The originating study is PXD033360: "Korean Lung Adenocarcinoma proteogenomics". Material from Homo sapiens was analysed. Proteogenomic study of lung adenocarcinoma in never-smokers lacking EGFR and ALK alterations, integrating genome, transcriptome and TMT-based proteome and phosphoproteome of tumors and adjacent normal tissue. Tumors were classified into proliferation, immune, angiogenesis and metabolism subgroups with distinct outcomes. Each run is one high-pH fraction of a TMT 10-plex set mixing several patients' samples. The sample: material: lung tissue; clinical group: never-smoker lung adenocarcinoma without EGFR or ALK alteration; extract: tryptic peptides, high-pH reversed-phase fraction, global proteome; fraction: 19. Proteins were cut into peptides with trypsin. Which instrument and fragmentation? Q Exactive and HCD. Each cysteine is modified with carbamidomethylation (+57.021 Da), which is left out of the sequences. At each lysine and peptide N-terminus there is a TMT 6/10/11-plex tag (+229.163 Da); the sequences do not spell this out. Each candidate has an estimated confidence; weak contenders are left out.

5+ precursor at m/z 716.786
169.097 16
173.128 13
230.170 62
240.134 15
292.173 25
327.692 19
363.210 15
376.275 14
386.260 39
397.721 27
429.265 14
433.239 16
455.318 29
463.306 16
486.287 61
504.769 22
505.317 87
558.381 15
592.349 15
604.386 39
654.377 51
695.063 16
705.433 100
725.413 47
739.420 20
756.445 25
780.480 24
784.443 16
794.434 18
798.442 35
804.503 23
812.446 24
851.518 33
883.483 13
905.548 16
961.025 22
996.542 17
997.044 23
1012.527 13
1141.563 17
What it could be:
1) AQGPAASAEEPKPVEAPAANSDQTVTVKE (secure, 99%)
Modifications: only the fixed ones
Molecular formula: C146[13C]12H258N37[15N]3O53
Explained intensity: 73%
Cleavages seen: 16 of 28
Source protein: Brain acid soluble protein 1 (BASP1, P80723)
Taxon: Homo sapiens
Peaks accounted for: y4 at 705.433, y2 at 505.317, cleaved tag at 230.170, b3 at 486.287, b5 at 654.377, b6 at 725.413, y3 at 604.386, b12(2+) at 798.442, int(PKPVEA) at 851.518, int(PK) at 455.318, b7 at 812.446, int(PKPVE) at 780.480, b16(2+) isotope at 997.044, y5 at 804.503, b15(2+) at 961.025, b7-H2O at 794.434, b16(2+) at 996.542, b10 at 1141.563, int(PA) at 169.097, y6 at 905.548, int(PAA) at 240.134, int(TVK) at 558.381, b2 at 429.265, b9 at 1012.527, b8 at 883.483